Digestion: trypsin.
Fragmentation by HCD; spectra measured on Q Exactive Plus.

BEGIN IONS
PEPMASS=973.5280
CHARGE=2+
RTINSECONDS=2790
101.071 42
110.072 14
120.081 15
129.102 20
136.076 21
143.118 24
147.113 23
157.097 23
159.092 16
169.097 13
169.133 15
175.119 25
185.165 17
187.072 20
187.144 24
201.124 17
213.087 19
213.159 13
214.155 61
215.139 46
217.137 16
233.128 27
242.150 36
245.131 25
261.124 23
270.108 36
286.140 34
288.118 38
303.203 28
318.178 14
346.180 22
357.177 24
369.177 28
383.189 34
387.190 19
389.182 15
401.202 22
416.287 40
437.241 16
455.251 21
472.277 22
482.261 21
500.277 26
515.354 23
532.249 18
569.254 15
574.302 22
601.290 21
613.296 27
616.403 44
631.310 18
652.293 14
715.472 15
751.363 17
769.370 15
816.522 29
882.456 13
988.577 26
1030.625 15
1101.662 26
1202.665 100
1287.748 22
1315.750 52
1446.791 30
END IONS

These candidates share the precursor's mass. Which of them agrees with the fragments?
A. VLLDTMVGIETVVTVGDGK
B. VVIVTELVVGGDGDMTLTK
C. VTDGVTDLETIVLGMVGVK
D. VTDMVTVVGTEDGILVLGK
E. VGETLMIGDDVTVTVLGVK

E fits best. Number of matched b and y ions: 2 for A, 1 for B, 3 for C, 4 for D and 16 for E.

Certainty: very high
Fragment ions:
129.10,a2
147.11,y1
157.10,b2
270.11,int(GET-H2O)
286.14,b3
288.12,int(GET)
303.20,y3
346.18,int(TLM)
369.18,b4-H2O
387.19,b4
401.20,int(GETL)
416.29,y4
472.28,a5
482.26,b5-H2O
500.28,b5
515.35,y5
613.30,b6-H2O
616.40,y6
631.31,b6
715.47,y7
816.52,y8
1030.63,y10
1202.67,y12
1315.75,y13
1446.79,y14